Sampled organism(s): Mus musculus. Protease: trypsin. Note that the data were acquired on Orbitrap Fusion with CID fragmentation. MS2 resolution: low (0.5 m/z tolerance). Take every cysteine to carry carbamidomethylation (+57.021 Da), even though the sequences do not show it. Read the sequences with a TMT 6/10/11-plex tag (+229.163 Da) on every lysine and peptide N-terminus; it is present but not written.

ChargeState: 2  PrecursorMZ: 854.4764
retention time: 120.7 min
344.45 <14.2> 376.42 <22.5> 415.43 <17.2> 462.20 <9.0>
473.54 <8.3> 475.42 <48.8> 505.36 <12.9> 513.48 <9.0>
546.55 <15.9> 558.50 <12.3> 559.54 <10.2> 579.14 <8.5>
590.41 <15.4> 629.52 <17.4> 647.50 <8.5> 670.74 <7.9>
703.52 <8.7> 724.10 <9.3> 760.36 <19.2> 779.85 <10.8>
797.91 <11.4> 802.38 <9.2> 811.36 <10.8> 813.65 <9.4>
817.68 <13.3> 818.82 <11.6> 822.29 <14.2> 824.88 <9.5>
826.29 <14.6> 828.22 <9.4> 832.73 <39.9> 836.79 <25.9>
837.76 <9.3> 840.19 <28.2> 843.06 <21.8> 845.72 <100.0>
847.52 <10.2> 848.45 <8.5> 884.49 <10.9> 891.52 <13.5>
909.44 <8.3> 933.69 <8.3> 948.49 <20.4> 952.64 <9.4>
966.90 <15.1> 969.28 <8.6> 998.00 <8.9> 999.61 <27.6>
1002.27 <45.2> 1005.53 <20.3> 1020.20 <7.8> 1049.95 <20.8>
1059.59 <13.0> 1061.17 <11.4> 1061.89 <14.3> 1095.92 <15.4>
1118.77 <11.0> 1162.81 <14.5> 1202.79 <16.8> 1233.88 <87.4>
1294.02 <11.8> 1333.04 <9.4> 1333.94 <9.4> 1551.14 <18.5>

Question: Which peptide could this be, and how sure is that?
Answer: NAMTLMNLDVK, 0.99

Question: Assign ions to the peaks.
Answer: y1 376.42, y2 475.42, y3 590.41, y4 703.52, y5 817.68, y6 948.49, y7 1061.89, y8 1162.81, y9 1294.02, b1 344.45, b2 415.43, b3 546.55, b4 647.50, b5 760.36, b6 891.52, b7 1005.53, b8 1118.77, b9 1233.88, b4-H2O 629.52, precursor-H2O++ 845.72